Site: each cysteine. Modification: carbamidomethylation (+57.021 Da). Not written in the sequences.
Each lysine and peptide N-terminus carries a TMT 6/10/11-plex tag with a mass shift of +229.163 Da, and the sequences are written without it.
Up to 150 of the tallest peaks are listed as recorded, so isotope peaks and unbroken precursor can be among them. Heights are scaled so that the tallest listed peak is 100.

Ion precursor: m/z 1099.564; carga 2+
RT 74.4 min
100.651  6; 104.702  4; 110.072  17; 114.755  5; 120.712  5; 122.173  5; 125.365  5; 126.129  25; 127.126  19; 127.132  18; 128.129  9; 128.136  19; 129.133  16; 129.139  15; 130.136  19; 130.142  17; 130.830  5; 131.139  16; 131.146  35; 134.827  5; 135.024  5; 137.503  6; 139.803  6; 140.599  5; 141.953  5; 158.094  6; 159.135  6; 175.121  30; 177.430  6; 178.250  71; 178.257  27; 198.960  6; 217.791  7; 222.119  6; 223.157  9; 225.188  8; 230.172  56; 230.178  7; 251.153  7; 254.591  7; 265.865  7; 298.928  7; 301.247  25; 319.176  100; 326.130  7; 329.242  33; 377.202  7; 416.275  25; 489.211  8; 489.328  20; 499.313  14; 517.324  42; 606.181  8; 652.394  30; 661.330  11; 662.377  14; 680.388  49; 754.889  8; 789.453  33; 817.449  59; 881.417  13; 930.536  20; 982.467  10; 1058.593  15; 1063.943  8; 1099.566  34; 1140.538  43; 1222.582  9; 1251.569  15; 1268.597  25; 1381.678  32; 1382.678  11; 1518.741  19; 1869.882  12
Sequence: VSTYHLQGTTGYGLGDSGR [confident, 99%]
Modifications: only the fixed ones; Backbone bonds with an ion: 12 of 18; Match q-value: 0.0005; Protein match: Aluminium resistance family protein (Dhaf_2723, B8FWD7); Protein positions: 48-66; Taxon: Desulfitobacterium hafniense; Observed mass: 2197.113 Da; Order not fixed by the main ion series: G8-T9, G11-Y12, G13-D16, S17-G18
Peak assignments: y3 = 319.18, b5 = 817.45, whole tag = 230.17, b4 = 680.39, y12 = 1140.54, b3 = 517.32, reporter ion = 131.15, precursor(2+) = 1099.57, a5 = 789.45, b1 = 329.24, y14 = 1381.68, a4 = 652.39, y1 = 175.12, reporter ion = 126.13, b2 = 416.28, a1 = 301.25, y13 = 1268.60, a3 = 489.33, b6 = 930.54, reporter ion = 128.14, reporter ion = 130.14, reporter ion = 127.13, y15 = 1518.74, reporter ion = 127.13, immonium H = 110.07, reporter ion = 130.14, reporter ion = 129.13, reporter ion = 131.14, y13-NH3 = 1251.57, reporter ion = 129.14, b7 = 1058.59, b3-H2O = 499.31, b4-H2O = 662.38, y9 = 881.42, y18 = 1869.88, y14 13C = 1382.68, y7 = 661.33, y10 = 982.47, int HL-CO = 223.16, reporter ion = 128.13, int STYH = 489.21, int HL = 251.15, y1-NH3 = 158.09

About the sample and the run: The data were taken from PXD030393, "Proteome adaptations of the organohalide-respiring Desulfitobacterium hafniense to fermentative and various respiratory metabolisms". The sample was prepared from Desulfitobacterium hafniense DCB-2. The protease used was trypsin. Setup: Orbitrap Fusion Lumos, HCD.